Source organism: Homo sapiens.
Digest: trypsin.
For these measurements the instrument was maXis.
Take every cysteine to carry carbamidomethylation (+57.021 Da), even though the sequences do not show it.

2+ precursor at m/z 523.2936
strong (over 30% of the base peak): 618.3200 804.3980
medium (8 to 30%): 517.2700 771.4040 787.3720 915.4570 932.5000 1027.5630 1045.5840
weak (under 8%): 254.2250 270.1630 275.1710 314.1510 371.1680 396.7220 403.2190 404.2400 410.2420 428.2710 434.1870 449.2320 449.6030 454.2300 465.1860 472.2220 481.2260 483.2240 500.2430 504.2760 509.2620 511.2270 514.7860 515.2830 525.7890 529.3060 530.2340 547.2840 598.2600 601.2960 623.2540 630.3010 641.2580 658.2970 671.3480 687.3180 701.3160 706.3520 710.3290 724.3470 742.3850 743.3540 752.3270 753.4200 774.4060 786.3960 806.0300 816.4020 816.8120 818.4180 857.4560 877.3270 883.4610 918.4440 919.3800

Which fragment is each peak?
275.1710 -> y2 +QK, 517.2700 -> y4 +NQ, 618.3200 -> y5 +T, 804.3980 -> y6 +W, 932.5000 -> y7 +K, 428.2710 -> b3 +LKW, 529.3060 -> b4 +T, 771.4040 -> b6 +NQ, 500.2430 -> y4-NH3, 601.2960 -> y5-NH3, 786.3960 -> y6-H2O, 787.3720 -> y6-NH3, 915.4570 -> y7-NH3, 514.7860 -> precursor-NH3(2+), 1045.5840 -> precursor, 371.1680 -> int. NQQ, 530.2340 -> int. WTNQ

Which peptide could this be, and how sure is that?
LKWTNQQK - very high, 99%

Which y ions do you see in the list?
y2, y4, y5, y6 and y7.